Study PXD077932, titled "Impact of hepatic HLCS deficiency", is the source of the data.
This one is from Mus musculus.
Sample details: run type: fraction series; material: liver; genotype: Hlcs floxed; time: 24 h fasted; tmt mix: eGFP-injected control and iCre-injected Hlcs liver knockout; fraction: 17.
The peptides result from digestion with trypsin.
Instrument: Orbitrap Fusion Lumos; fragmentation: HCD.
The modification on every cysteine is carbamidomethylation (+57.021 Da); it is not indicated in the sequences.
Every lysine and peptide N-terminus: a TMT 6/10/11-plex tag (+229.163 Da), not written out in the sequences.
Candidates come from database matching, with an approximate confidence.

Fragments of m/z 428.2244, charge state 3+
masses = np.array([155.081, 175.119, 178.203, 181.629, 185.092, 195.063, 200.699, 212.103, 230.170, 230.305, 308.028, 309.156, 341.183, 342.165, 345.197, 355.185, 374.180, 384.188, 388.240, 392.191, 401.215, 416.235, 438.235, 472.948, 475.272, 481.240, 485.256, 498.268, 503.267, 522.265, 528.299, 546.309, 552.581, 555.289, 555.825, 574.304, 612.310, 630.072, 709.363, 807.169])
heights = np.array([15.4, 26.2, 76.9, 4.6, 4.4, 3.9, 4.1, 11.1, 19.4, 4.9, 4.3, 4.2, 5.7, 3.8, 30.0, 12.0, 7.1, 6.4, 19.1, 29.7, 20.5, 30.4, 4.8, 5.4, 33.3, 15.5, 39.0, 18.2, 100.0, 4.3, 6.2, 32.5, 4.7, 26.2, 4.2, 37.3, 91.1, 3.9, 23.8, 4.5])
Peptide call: DASAPGGPPER
ID confidence: secure, 99%
Monoisotopic mass: 1281.6516 Da
Intensity explained: 77%
Backbone bonds with an ion: 9 of 10
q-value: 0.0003
Organism: Mus musculus
Measured neutral mass: 1281.651 Da
Matched peaks: 503.27 is b3; 612.31 is y6; 485.26 is b3-H2O; 574.30 is b4; 475.27 is a3; 546.31 is a4; 416.24 is b2; 345.20 is b1; 555.29 is y5; 175.12 is y1; 709.36 is y7; 401.22 is y3; 230.17 is intact tag; 388.24 is a2; 498.27 is y4; 481.24 is y4-NH3; 155.08 is internal PG; 355.19 is y7^2+; 212.10 is internal PGG; 384.19 is y3-NH3; 309.16 is internal PGGP